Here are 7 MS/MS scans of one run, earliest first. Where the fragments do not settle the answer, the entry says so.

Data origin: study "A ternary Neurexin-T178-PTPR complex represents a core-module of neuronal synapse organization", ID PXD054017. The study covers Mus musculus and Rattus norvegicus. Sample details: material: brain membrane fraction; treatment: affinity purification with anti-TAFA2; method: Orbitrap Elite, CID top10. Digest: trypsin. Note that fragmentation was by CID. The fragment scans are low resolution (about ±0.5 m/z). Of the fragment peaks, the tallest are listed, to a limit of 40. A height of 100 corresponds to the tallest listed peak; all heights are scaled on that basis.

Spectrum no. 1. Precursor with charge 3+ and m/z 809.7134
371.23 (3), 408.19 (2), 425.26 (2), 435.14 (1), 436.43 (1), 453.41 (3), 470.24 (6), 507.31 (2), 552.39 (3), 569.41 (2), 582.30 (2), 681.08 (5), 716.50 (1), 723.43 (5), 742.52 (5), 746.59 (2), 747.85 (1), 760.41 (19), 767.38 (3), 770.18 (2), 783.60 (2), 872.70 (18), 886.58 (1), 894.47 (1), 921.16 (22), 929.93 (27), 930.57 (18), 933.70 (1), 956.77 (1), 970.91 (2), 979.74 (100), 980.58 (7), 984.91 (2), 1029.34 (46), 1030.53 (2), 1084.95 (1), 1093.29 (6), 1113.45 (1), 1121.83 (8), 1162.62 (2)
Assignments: {"y12^2": 681.08, "y16^2": 872.70, "y17^2": 929.93, "y18^2": 979.74, "y19^2": 1029.34, "y20^2": 1093.29, "y21^2": 1121.83, "b4": 371.23, "b5": 470.24, "y17-H2O^2": 921.16, "b5-NH3": 453.41, "b6-NH3": 552.39}
Peptide matches:
* NAGQVVS(fo)PQSAPAC(cam)AENKNDVSR: 25%
* NAGQVVSPQS(fo)APAC(cam)AENKNDVSR: 15%

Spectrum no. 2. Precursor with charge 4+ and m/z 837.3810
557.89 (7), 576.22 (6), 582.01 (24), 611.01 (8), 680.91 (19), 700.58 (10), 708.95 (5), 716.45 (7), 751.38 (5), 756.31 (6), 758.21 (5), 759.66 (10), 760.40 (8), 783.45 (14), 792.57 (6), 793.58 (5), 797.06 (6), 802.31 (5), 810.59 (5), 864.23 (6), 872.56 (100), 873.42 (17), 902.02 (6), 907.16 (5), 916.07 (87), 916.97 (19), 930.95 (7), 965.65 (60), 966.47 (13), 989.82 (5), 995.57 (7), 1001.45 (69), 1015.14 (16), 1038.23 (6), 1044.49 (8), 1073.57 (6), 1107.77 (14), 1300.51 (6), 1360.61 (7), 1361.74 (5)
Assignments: {"y12": 1360.61, "y12^2": 680.91, "y13^2": 716.45, "y14^2": 759.66, "y16^2": 872.56, "y16^3": 582.01, "y17^2": 916.07, "y18^2": 965.65, "y19^2": 1015.14, "y21^2": 1107.77, "y26^3": 930.95, "y28^3": 1001.45, "y29^3": 1044.49, "b13^2": 708.95, "b7-H2O": 756.31, "b12-NH3": 1300.51, "y12 isotope": 1361.74}
Peptide matches:
* QSEPNSMDKN(deam)GQVVSPQSAPAC(cam)AENKNDVSR with an M+1 precursor: 65%
* QSEPN(deam)SMDKNGQVVSPQSAPAC(cam)AENKNDVSR with an M+1 precursor: 20%

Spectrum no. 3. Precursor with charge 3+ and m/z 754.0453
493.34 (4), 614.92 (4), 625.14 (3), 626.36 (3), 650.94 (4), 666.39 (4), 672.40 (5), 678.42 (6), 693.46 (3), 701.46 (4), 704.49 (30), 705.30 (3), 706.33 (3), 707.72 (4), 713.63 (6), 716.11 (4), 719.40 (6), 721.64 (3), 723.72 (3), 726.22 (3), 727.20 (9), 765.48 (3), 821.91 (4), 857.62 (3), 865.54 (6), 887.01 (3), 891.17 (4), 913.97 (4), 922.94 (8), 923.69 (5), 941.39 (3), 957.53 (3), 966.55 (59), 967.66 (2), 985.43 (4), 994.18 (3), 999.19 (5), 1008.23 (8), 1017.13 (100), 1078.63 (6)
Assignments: {"y7": 857.62, "y8": 985.43, "y11^2": 650.94, "y13^2": 765.48, "y14^2": 821.91, "y15^2": 865.54, "y16^2": 922.94, "y17^2": 966.55, "y18^2": 1017.13, "y18-H2O^2": 1008.23}
Peptide matches:
* NLTSS(fo)SLNDISDKPEKDQLK: 30%
* NLTSSS(fo)LNDISDKPEKDQLK: 5%

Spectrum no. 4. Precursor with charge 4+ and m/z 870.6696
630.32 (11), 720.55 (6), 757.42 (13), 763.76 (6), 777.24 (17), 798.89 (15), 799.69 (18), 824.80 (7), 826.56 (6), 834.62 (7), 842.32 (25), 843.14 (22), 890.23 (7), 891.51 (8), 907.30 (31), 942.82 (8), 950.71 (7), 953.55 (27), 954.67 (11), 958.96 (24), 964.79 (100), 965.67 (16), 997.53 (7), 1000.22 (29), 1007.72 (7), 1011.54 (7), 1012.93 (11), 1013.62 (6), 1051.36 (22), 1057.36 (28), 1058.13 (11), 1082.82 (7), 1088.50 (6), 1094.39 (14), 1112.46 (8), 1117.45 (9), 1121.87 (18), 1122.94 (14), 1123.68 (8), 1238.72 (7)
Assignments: {"y6": 630.32, "y9": 953.55, "y15^2": 798.89, "y16^2": 842.32, "y17^2": 907.30, "y18^2": 964.79, "y20^2": 1057.36, "y21^2": 1121.87, "y28^3": 1012.93, "b11": 1238.72, "y19^2 or b18^2": 1000.22, "y9 isotope": 954.67}
Peptide matches:
* ISENYSDKSDVENADESS(fo)SSILKPLISPAAER: 10%
* ISENYSDKSDVENADESSS(fo)SILKPLISPAAER: 10%
* ISENYSDKSDVENADESSSS(fo)ILKPLISPAAER: 10%

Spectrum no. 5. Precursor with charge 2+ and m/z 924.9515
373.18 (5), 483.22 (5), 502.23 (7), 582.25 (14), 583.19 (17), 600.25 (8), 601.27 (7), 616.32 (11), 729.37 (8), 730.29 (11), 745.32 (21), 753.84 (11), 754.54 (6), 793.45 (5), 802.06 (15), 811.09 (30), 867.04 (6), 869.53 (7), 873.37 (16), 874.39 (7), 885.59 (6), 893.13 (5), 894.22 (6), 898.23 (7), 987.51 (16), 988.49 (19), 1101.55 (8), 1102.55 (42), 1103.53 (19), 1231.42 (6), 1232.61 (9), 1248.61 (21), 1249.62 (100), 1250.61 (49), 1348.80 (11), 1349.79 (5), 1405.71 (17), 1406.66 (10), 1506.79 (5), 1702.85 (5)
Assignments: {"y3": 373.18, "y4": 502.23, "y5": 616.32, "y6": 745.32, "y7": 873.37, "y8": 988.49, "y9": 1102.55, "y10": 1249.62, "y11": 1348.80, "y12": 1405.71, "y13": 1506.79, "y13^2": 753.84, "y14^2": 811.09, "b6": 600.25, "b15": 1702.85, "y10-NH3": 1232.61, "y14-H2O^2": 802.06, "b5-H2O": 483.22, "b6-H2O": 582.25, "b6-NH3": 583.19, "b7-H2O": 729.37, "b7-NH3": 730.29, "y7 isotope": 874.39, "y9 isotope": 1103.53, "y10 isotope": 1250.61, "y11 isotope": 1349.79, "y12 isotope": 1406.66}
Peptide matches:
* DLNTGVFNN(deam)QENEILK: 45%
* DLNTGVFN(deam)NQENEILK: 35%
* DLNTGVFNNQ(deam)ENEILK: 20%

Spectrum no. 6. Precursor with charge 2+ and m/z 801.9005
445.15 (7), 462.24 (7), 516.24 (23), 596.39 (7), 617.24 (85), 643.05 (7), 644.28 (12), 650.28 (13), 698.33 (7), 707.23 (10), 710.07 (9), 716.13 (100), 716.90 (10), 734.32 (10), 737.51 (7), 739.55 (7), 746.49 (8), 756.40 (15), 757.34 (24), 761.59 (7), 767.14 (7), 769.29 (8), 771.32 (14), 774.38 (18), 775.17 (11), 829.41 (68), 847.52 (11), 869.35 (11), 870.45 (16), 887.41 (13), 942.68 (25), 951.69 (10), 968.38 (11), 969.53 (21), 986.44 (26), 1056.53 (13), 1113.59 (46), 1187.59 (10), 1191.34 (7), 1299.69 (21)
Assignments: {"y4": 445.15, "y5": 516.24, "y6": 617.24, "y8": 829.41, "y9": 942.68, "y10": 1056.53, "y11": 1113.59, "y12": 1299.69, "y12^2": 650.28, "b7": 774.38, "b8": 887.41, "b9": 986.44, "y7-H2O": 698.33, "b6-NH3": 644.28, "b7-H2O": 756.40, "b7-NH3": 757.34, "b8-H2O": 869.35, "b8-NH3": 870.45, "b9-H2O": 968.38, "b9-NH3": 969.53, "a4": 462.24, "y7 or y13^2": 716.13}
Peptide matches:
* TAMWGNLLVTAD(-h2o)NSK: 45%
* TAMWGNLLVTADNS(-h2o)K: 40%

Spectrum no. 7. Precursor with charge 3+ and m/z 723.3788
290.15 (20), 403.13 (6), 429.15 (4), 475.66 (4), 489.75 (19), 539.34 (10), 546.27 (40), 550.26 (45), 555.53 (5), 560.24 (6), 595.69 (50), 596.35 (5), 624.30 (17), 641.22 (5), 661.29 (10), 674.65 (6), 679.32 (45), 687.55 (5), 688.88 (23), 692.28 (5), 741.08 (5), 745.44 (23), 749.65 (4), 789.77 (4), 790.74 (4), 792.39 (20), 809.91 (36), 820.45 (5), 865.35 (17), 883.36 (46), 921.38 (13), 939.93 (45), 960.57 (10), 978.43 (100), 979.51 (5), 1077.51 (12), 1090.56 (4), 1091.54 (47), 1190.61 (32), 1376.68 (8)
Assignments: {"y2": 290.15, "y3": 403.13, "y4": 550.26, "y5": 679.32, "y6": 792.39, "y7": 921.38, "y9": 1077.51, "y9^2": 539.34, "b9": 865.35, "b11": 1091.54, "b11^2": 546.27, "b13^2": 624.30, "b14": 1376.68, "b14^2": 688.88, "b15^2": 745.44, "b16^2": 809.91, "b17^2": 883.36, "b18^2": 939.93, "y5-H2O": 661.29, "b10^2 or y8^2": 489.75, "y10^2 or b12^2": 595.69, "y8-H2O or b10-H2O": 960.57, "y8 or b10": 978.43, "y10 or b12": 1190.61}
Peptide matches:
* IPPGAEAS(fo)NILVGELEFLDR: 50%
* (fo)-IPPGAEASNILVGELEFLDR: 30%